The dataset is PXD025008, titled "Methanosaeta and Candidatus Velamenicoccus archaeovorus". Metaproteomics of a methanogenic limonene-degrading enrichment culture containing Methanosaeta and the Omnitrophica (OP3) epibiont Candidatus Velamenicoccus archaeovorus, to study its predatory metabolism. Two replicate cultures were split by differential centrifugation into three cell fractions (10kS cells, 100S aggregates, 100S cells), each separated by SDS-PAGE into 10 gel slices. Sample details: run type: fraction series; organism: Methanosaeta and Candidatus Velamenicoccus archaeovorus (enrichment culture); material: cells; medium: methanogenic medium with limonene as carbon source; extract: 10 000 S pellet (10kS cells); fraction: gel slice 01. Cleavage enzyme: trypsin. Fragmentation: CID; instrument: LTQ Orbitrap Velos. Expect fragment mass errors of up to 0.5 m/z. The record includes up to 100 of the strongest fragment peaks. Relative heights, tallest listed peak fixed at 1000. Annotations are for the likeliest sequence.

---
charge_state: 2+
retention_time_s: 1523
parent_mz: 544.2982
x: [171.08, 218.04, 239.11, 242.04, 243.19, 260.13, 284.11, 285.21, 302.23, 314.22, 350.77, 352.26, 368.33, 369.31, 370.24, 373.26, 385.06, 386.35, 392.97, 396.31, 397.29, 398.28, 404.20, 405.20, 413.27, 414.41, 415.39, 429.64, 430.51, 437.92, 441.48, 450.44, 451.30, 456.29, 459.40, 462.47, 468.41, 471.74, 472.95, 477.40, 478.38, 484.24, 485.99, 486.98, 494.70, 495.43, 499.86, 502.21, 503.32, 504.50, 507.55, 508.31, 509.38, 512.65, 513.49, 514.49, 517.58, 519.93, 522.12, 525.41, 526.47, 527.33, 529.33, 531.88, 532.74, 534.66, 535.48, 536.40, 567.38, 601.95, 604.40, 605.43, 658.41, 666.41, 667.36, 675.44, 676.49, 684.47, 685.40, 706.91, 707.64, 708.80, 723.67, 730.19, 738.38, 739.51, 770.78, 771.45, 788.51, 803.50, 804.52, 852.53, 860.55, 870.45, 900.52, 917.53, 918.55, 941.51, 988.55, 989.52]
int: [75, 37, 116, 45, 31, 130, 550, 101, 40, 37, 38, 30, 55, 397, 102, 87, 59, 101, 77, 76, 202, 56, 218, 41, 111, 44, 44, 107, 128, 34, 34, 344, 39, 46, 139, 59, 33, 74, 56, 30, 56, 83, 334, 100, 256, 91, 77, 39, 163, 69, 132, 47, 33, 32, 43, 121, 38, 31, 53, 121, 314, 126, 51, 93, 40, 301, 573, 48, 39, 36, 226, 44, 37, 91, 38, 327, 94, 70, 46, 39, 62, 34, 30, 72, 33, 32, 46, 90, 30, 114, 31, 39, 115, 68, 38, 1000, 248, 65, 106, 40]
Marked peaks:
y3 +WAK: 404.20
y4 +V: 503.32
y5 +T: 604.40
y6 +A: 675.44
y7 +Q: 803.50
y8 +G: 860.55
y9 +G: 917.53
y9++: 459.40
y10 +A: 988.55
b2 +VA: 171.08
b4 +GG: 285.21
b5 +Q: 413.27
b6 +A: 484.24
b8 +TV: 684.47
b9 +W: 870.45
b10 +A: 941.51
y3-H2O: 386.35
y6-NH3: 658.41
y9-NH3: 900.52
y9-H2O++: 450.44
y10-H2O++: 485.99
b5-NH3: 396.31
b7-H2O: 567.38
b8-H2O: 666.41
b9-H2O: 852.53
a6: 456.29
prec-H2O++: 535.48
y3 isotope: 405.20
y4 isotope: 504.50
y5 isotope: 605.43
y6 isotope: 676.49
y7 isotope: 804.52
y9 isotope: 918.55
y10 isotope: 989.52
Peptide call: VAGGQATVWAK
Chance of being right: 99%
Other contenders: none close
Calculated mass: 1086.5822 Da
Observed mass: 1086.582 Da
Stretches of unproven order: none